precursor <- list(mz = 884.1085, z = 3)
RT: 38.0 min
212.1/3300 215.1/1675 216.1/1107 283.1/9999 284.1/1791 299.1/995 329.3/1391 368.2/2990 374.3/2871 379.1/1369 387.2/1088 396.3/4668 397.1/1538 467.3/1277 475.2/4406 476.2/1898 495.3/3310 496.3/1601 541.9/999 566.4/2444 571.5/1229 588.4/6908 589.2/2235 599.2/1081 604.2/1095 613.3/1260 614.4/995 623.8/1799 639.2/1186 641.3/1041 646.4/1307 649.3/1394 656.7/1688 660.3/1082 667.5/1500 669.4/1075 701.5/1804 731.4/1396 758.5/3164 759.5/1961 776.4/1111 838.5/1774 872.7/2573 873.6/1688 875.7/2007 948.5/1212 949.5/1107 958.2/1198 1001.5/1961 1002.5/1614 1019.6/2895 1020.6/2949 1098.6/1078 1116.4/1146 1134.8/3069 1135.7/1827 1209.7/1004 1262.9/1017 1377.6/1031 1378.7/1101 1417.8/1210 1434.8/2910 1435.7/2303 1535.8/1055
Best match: PNAIVATGNYNTGDQDFNGILTNIK (99%)
PTMs: none; Elemental formula: C115H180N32O40; Bonds covered: 19 of 24; Precursor neutral mass: 2649.304 Da
Marked peaks:
| m/z | ion |
|---|---|
| 374.3 | y3 |
| 475.2 | y4 |
| 588.4 | y5 |
| 701.5 | y6 |
| 758.5 | y7 |
| 872.7 | y8 |
| 1019.6 | y9 |
| 1134.8 | y10 |
| 1377.6 | y12 |
| 1434.8 | y13 |
| 1535.8 | y14 |
| 212.1 | b2 |
| 283.1 | b3 |
| 396.3 | b4 |
| 495.3 | b5 |
| 566.4 | b6 |
| 667.5 | b7 |
| 838.5 | b9 |
| 1001.5 | b10 |
| 649.3 | b7-H2O |
| 1098.6 | b11-NH3 |
| 467.3 | a5 |
| 397.1 | b4 iso1 |
| 476.2 | y4 iso1 |
| 589.2 | y5 iso1 |
| 759.5 | y7 iso1 |
| 873.6 | y8 iso1 |
| 1135.7 | y10 iso1 |
| 1378.7 | y12 iso1 |
| 1435.7 | y13 iso1 |

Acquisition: Sample details: organism: enrichment culture (Acetobacterium wieringae and Comamonas sp.); material: cells; medium: H2/bicarbonate minimal medium; treatment: isoprene; time: 10 days. Protease: trypsin. Recorded with HCD fragmentation (instrument: Orbitrap Fusion Lumos). The fragment scans are low resolution (about ±0.5 m/z).